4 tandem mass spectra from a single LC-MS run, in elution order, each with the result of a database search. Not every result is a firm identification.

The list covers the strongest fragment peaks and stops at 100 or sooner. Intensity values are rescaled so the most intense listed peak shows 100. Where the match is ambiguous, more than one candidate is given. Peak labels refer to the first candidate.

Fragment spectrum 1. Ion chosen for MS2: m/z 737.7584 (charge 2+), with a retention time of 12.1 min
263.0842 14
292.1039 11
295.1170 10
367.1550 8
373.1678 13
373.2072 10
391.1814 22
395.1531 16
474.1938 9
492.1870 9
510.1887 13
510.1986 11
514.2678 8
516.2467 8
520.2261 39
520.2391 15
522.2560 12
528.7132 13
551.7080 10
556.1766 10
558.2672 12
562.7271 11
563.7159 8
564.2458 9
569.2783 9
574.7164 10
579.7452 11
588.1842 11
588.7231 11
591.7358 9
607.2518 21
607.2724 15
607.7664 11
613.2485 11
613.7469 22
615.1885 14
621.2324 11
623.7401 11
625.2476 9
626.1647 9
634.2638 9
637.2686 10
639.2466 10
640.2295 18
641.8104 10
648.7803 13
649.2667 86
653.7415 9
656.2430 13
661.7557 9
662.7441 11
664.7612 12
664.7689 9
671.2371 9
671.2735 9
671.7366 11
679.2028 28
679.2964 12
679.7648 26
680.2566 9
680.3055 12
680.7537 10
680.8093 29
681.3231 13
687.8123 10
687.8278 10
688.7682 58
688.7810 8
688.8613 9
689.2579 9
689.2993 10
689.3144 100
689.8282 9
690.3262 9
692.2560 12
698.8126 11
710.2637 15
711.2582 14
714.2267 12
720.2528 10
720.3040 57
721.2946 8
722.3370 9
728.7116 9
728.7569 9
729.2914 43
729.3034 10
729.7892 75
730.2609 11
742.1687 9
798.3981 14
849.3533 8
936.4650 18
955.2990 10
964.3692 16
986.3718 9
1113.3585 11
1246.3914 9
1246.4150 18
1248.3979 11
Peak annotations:
- 263.08: y(2) +ED
- 391.18: y(3) +K
- 520.23: y(4) +E
- 649.27: y(5) +E
- 720.30: y(6) +A
- 849.35: y(7) +E
- 964.37: y(8) +D
- 1246.39: y(10) +S[Phospho]D
- 626.16: b(5)
- 955.30: b(8) +EAE
- 671.24: b(11)^2 +EKE
- 373.17: y(3)-H2O
- 574.72: y(10)-H3PO4^2
- 615.19: y(10)-NH3^2
- 986.37: b(9)-H3PO4
- 688.77: precursor-H3PO4^2
- 728.76: precursor-H2O^2
- 671.74: b(11)^2 13C
Rank 1: EVS[Phospho]DDEAEEKED (confidence 0.99)

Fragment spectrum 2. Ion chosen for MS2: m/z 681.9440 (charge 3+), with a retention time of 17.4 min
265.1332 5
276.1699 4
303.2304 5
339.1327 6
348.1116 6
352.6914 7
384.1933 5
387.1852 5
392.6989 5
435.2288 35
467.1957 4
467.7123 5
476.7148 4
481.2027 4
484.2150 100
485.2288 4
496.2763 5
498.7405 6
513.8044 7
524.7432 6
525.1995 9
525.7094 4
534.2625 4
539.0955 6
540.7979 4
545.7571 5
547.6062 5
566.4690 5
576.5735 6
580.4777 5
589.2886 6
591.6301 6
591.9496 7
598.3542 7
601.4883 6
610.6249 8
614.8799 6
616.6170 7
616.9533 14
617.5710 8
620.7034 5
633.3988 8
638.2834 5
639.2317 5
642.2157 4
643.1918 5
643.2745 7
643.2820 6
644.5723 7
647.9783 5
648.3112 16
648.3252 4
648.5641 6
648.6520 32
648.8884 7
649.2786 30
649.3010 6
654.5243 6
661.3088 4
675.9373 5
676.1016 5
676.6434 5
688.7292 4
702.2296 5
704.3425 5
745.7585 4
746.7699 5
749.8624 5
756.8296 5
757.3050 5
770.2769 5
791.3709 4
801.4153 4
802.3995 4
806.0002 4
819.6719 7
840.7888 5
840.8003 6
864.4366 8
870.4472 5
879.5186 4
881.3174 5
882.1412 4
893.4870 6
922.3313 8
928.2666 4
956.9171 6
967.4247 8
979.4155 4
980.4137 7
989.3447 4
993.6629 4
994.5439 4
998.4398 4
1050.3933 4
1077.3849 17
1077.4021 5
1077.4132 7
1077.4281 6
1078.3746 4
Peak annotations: -
Rank 1: none found

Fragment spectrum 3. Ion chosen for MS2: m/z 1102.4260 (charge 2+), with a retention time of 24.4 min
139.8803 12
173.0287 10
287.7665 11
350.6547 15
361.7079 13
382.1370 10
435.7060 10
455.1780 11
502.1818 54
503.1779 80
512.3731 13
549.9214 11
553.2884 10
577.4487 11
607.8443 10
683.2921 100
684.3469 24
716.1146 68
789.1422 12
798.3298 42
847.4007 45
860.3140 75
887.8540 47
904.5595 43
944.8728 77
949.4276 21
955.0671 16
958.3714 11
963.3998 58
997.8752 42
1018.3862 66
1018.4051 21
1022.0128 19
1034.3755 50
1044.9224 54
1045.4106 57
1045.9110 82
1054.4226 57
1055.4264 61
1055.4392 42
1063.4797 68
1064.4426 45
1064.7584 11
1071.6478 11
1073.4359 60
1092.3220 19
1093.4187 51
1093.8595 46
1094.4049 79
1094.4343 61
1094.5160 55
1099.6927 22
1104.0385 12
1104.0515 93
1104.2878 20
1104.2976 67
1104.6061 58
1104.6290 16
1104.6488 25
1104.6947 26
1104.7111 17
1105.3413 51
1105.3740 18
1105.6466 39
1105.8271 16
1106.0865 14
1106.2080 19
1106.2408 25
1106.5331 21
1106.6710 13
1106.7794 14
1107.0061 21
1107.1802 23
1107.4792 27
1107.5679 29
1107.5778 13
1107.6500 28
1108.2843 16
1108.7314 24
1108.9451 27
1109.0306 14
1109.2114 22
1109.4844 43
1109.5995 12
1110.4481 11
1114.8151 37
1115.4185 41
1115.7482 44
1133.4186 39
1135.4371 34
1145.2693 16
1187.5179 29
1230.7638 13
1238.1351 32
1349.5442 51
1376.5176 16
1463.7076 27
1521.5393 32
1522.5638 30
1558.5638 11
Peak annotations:
- 683.29: y(5)
- 798.33: y(6) +D
- 1018.41: y(8) +GY
- 1133.42: y(9) +N[Deamidated]
- 944.87: y(15)^2
- 1044.92: y(17)^2 +AE
- 502.18: b(5)
- 1521.54: b(13)
- 1115.42: y(9)-H2O
- 1093.42: precursor-H2O^2
Rank 1: DAEDAIY[Phospho]GRN[Deamidated]GYDYGQC[Carbamidomethyl]R (confidence 0.45); or none of these (confidence 0.55)

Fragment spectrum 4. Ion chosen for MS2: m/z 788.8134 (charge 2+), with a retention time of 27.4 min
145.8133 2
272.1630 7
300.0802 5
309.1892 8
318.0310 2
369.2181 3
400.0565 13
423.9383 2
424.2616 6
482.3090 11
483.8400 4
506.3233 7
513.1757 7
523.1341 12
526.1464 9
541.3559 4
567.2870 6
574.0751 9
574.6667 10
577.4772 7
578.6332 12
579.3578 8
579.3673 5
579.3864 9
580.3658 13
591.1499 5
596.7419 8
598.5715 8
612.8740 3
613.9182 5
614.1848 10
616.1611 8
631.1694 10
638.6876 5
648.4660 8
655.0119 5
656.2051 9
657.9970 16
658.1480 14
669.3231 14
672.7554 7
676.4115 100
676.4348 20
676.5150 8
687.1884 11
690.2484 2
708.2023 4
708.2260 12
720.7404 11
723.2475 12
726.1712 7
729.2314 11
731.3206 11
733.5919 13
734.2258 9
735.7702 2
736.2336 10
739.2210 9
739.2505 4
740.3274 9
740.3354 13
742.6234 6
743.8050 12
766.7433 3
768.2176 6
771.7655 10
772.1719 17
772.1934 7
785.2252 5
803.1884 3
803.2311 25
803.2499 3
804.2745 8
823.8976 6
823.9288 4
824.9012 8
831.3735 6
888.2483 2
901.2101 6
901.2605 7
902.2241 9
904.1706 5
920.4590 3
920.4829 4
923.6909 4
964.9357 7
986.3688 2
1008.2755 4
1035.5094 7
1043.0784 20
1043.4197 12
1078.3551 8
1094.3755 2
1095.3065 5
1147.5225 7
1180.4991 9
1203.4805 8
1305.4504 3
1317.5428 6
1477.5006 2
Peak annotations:
- 482.31: y(4)
- 579.36: y(5) +P
- 676.41: y(6) +P
- 920.48: y(8) +DE
- 1035.51: y(9) +D
- 1317.54: y(11) +S[Phospho]D
- 772.17: b(7)
- 901.21: b(8) +E
- 1095.31: b(10) +PP
- 1305.45: b(12) +PL
- 803.23: b(8)-H3PO4
- 1094.38: b(11)-H3PO4
Rank 1: SGDS[Phospho]DDDEPPPLPR (confidence 0.85); or S[Phospho]GDSDDDEPPPLPR (confidence 0.15)
The peaks do not settle the modification site.

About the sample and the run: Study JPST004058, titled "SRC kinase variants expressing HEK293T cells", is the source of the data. organism=Homo sapiens. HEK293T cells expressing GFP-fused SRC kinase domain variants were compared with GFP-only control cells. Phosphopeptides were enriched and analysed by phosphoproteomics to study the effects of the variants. Sample conditions: strain: HEK293T; material: cell lysate; extract: TiO2 phosphopeptide enrichment. Peptides were produced with trypsin as the protease.